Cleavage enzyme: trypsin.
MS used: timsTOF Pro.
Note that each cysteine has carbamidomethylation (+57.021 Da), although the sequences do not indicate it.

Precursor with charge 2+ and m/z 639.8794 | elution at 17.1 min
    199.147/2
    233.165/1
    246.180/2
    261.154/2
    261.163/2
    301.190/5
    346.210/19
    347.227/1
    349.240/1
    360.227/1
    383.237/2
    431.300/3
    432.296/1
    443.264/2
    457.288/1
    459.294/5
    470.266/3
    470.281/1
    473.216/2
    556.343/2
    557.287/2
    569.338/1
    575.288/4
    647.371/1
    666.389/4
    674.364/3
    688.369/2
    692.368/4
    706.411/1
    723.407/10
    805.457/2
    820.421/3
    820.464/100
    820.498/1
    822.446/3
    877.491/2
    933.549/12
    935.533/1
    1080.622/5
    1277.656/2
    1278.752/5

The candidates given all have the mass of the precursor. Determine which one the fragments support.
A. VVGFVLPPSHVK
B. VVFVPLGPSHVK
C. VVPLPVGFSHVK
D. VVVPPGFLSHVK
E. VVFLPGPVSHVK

Choice E (VVFLPGPVSHVK).

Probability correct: 0.99
Fragment assignments:
* 199.147 = b2
* 246.180 = y2
* 346.210 = b3
* 360.227 = int. VFL
* 383.237 = y3
* 431.300 = a4
* 459.294 = b4
* 470.266 = y4
* 556.343 = b5
* 569.338 = y5
* 575.288 = int. PGPVSH
* 666.389 = y6
* 723.407 = y7
* 820.464 = y8
* 933.549 = y9
* 1080.622 = y10
* 1278.752 = precursor